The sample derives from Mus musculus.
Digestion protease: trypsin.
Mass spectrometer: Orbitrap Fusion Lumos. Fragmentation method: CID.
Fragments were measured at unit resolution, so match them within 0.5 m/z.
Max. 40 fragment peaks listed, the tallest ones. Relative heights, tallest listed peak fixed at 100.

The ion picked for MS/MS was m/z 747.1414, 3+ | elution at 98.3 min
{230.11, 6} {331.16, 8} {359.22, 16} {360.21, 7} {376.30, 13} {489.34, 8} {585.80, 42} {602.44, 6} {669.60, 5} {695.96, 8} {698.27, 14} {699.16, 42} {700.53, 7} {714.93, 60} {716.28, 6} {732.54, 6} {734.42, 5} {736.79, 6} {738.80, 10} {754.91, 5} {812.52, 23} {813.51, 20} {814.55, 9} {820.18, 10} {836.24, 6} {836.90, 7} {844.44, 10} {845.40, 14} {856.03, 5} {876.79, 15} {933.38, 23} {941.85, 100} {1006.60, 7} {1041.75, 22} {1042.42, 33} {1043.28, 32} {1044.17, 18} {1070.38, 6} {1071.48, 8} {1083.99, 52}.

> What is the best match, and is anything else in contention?
(tmt)-EPIFQPEK(tmt)PIILK(tmt) [secure, 99%]

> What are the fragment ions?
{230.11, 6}[none] {331.16, 8}[a1] {359.22, 16}[b1] {360.21, 7}[none] {376.30, 13}[y1] {489.34, 8}[y2] {585.80, 42}[y6^2] {602.44, 6}[y3] {669.60, 5}[none] {695.96, 8}[none] {698.27, 14}[y8^2 or b4-H2O] {699.16, 42}[none] {700.53, 7}[none] {714.93, 60}[none] {716.28, 6}[b4] {732.54, 6}[none] {734.42, 5}[none] {736.79, 6}[none] {738.80, 10}[none] {754.91, 5}[none] {812.52, 23}[y5] {813.51, 20}[none] {814.55, 9}[none] {820.18, 10}[none] {836.24, 6}[y10^2] {836.90, 7}[none] {844.44, 10}[b5] {845.40, 14}[none] {856.03, 5}[none] {876.79, 15}[none] {933.38, 23}[none] {941.85, 100}[none] {1006.60, 7}[none] {1041.75, 22}[none] {1042.42, 33}[none] {1043.28, 32}[none] {1044.17, 18}[none] {1070.38, 6}[none] {1071.48, 8}[none] {1083.99, 52}[none].

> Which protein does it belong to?
Cytochrome P450 3A25 (Cyp3a25, O09158), residues 480 to 492.

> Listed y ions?
y1, y2, y3, y5, y6 and y10.